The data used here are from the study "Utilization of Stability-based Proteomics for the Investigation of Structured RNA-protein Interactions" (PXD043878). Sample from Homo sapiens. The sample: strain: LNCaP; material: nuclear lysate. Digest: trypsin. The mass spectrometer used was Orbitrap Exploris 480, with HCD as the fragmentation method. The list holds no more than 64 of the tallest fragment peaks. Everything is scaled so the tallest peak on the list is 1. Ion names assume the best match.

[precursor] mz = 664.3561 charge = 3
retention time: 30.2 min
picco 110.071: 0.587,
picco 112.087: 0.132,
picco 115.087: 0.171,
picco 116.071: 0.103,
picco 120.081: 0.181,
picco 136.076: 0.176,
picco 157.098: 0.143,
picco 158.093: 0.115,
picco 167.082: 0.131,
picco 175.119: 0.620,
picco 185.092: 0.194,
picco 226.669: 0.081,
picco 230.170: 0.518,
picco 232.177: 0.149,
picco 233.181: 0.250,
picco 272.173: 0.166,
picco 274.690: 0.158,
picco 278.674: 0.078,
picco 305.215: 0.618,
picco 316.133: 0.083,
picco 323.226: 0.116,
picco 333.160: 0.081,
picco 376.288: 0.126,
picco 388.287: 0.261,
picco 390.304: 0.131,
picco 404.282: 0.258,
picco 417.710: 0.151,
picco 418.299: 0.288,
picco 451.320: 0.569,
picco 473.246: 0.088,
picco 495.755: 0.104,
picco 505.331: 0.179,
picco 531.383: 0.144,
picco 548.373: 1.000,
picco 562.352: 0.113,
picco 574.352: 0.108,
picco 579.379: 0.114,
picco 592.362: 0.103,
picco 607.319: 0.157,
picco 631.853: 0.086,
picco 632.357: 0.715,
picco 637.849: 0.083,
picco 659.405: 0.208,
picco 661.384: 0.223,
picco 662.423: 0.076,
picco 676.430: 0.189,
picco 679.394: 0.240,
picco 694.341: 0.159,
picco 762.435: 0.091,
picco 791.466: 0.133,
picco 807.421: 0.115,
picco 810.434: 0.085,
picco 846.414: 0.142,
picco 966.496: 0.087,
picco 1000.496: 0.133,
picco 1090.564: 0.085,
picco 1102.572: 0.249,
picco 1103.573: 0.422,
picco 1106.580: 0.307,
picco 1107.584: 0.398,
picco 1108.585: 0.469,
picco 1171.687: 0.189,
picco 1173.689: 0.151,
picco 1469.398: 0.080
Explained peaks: 451.320 [y1]; 548.373 [y2]; 274.690 [y2++]; 676.430 [y3]; 404.282 [b1]; 505.331 [b2]; 592.362 [b3]; 679.394 [b4]; 810.434 [b5]; 659.405 [y3-NH3]; 574.352 [b3-H2O]; 661.384 [b4-H2O]; 966.496 [b7-H2O]; 376.288 [a1]; 305.215 [tag ion]
Assignment: (tmtpro)-VTSSMSSPSM(ox)QPK(tmtpro) (0.85) or (tmtpro)-VTSSM(ox)SSPSMQPK(tmtpro) (0.15)
Modified residues: a TMTpro tag on the N-terminus, oxidation on M10 and a TMTpro tag on K13
Calculated mass: 1990.0360 Da
Mass error: +5.2 ppm
Explained intensity: 30%
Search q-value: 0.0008
Protein's organism: Homo sapiens
Stretches of unproven order: S6-M10